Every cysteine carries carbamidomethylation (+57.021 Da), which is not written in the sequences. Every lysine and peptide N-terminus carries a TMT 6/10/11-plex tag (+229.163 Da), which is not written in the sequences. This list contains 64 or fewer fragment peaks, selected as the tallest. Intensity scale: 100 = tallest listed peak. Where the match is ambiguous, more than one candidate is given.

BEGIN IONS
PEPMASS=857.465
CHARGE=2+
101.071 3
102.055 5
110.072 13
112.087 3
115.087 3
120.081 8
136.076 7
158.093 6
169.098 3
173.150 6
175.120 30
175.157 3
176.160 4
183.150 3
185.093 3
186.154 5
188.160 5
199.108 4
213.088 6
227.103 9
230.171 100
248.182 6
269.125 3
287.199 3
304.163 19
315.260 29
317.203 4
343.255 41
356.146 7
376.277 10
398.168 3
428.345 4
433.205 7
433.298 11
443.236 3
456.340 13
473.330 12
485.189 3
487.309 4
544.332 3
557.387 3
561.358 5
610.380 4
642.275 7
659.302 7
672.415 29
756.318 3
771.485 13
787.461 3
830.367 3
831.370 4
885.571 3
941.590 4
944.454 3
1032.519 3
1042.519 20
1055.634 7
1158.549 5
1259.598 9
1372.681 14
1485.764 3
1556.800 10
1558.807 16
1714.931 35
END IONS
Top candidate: IITDVIGNPEEER - 99%
Matched intensity: 59%
Protein match: SWI/SNF-related matrix-associated actin-dependent regulator of chromatin subfamily D member 2 (SMARCD2, Q92925)
Residues: 481-493
Species: Homo sapiens
Stretches of unproven order: P9-E10
What each peak is: 175.120 (y1+), 304.163 (y2+), 433.205 (y3+), 659.302 (y5+), 830.367 (y7+), 1042.519 (y9+), 343.255 (b1+), 456.340 (b2+), 557.387 (b3+), 672.415 (b4+), 771.485 (b5+), 941.590 (b7+), 1055.634 (b8+), 158.093 (y1-NH3+), 642.275 (y5-NH3+), 756.318 (y6-NH3+), 315.260 (a1+), 428.345 (a2+), 269.125 (internal GNP), 356.146 (internal PEE), 398.168 (internal GNPE), 485.189 (internal PEEE), 102.055 (immonium E), 112.087 (immonium R-NH3), 230.171 (intact tag)

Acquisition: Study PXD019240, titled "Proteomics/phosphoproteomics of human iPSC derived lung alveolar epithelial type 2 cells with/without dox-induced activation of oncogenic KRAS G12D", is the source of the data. Organism(s): Homo sapiens. Sample details: strain: iPSC line with NKX2-1 GFP and SFTPC tdTomato reporters; material: iPSC-derived alveolar epithelial type 2 cells; genotype: doxycycline-inducible KRAS G12D in AAVS1; extract: whole proteome; tmt mix: doxycycline vs vehicle. enzyme=trypsin. Note that the instrument was Q Exactive HF-X. Peaks come from MaxQuant's processed lists, in which most multiply charged fragments are given as 1+.